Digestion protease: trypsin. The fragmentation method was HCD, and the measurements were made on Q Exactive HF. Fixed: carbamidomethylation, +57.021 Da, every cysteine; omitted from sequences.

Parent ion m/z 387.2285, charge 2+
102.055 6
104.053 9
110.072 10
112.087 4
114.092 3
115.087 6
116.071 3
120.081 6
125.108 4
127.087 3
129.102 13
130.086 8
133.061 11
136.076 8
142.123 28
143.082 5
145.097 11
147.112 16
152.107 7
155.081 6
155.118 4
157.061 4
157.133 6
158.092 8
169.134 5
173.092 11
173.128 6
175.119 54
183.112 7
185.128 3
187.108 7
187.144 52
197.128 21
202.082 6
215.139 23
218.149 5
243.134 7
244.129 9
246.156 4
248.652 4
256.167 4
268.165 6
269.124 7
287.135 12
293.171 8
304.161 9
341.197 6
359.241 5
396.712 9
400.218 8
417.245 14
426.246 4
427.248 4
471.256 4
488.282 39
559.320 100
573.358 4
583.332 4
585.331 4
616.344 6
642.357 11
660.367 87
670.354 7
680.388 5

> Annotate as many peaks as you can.
y5	559.320
y6	660.367
y1	175.119
a2	187.144
y4	488.282
b2	215.139
b2-H2O	197.128
y3	417.245
y2-NH3	287.135
internal TA-CO	145.097
y6-H2O	642.357
internal TA	173.092
internal TAA	244.129
y2	304.161
y1-NH3	158.092
y3-NH3	400.218
internal LE	243.134
imm. E	102.055
b3-H2O	268.165
internal AA-CO	115.087
internal AL-CO	157.133
internal TA-H2O	155.081
internal AA	143.082
internal AAL	256.167
imm. R-NH3	112.087
y4-NH3	471.256
internal AL	185.128

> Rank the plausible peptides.
ITAALER [secure, 99%]